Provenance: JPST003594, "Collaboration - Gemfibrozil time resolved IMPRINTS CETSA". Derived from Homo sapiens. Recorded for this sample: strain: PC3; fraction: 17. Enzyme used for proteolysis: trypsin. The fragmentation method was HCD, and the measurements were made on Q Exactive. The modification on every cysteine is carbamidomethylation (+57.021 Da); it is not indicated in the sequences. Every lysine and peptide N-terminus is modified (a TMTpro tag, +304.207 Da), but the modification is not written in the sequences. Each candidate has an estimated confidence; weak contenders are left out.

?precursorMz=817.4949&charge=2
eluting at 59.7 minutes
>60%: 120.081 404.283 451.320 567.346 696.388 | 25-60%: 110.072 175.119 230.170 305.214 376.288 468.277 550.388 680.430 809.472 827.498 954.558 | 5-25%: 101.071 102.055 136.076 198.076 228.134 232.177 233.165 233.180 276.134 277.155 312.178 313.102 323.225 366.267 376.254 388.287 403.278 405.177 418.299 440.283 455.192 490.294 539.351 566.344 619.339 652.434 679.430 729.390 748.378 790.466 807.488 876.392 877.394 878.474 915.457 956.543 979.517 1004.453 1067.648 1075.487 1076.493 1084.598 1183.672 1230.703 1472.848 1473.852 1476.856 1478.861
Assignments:
m/z 101.071: immonium Q
m/z 102.055: immonium E
m/z 120.081: immonium F
m/z 136.076: immonium Y
m/z 276.134: int. FQ
m/z 277.155: int. YI
m/z 305.214: intact tag
m/z 376.288: a1
m/z 404.283: b1
m/z 405.177: int. FQE
m/z 451.320: y1
m/z 539.351: a2
m/z 550.388: y2
m/z 567.346: b2
m/z 652.434: a3
m/z 679.430: y3
m/z 680.430: b3
m/z 790.466: y4-NH3
m/z 807.488: y4
m/z 827.498: b4
m/z 954.558: y5
m/z 1067.648: y6
m/z 1084.598: b6
m/z 1183.672: b7
m/z 1230.703: y7
Assignment: VYIFQEVK
Reliability: firm
Modified residues: only the fixed ones; Elemental formula: C66[13C]14H126N12[15N]4O19; Calculated mass: 1632.9736 Da; Precursor mass error: +1.0 ppm; Intensity explained: 58%; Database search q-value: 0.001; Precursor neutral mass: 1632.975 Da; Peptide ends: one end was not made by the enzyme